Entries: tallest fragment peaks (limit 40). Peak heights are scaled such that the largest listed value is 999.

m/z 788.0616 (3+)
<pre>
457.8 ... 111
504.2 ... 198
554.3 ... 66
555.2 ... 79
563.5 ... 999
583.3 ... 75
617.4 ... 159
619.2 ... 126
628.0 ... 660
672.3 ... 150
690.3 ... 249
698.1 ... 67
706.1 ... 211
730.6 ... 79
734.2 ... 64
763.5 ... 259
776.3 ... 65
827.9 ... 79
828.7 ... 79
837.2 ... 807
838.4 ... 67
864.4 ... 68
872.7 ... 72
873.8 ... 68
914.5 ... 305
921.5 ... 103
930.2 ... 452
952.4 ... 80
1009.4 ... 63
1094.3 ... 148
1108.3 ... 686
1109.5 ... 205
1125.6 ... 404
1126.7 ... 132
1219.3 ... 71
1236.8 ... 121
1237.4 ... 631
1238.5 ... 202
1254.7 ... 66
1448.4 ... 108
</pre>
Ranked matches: {"AGM(ox)EVSVFDGVEPNPSIETVIR": "good, 90%"}
Elemental formula: C102H164N26O36S; Monoisotopic mass: 2361.1522 Da; Explained intensity: 88%; Backbone bonds with an ion: 11 of 21; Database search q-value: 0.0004; Species: Acetobacterium wieringae; Observed mass: 2361.163 Da
What each peak is:
457.8,y8^2+
504.2,b5
563.5,y10^2+
617.4,y5
628.0,y11^2+
672.3,b7-18
690.3,b7
706.1,y13^2+
730.6,y6
763.5,y14^2+
827.9,y15-18^2+
837.2,y15^2+ or b8
864.4,b17-18^2+
914.5,y8
921.5,y17-17^2+ or y17-18^2+
930.2,y17^2+
952.4,b9
1009.4,b10
1094.3,b21^2+
1108.3,b11
1109.5,b11 isotope
1125.6,y10
1126.7,y10 isotope
1237.4,b12
1238.5,b12 isotope
1254.7,y11
1448.4,b14

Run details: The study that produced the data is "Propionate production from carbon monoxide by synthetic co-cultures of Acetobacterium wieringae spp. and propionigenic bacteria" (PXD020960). Species listed for the study: Acetobacterium wieringae and Anaerotignum neopropionicum DSM 3847. Conditions of this sample: strain: Acetobacterium wieringae strain JM + Anaerotignum neopropionicum DSM 3847; material: cell pellet; treatment: carbon monoxide with 20 mM acetate; medium: basal medium with 1 mM formate, 0.1 g/L yeast extract, 20 mM acetate, CO/N2/CO2 (50:30:20) headspace; time: day 15; extract: SDS lysate, in-gel trypsin digest; fraction: gel slice 2. The enzyme used for digestion was trypsin. Data were collected with CID fragmentation on LTQ Orbitrap. Low-resolution MS/MS; allow 0.5 m/z on fragment masses.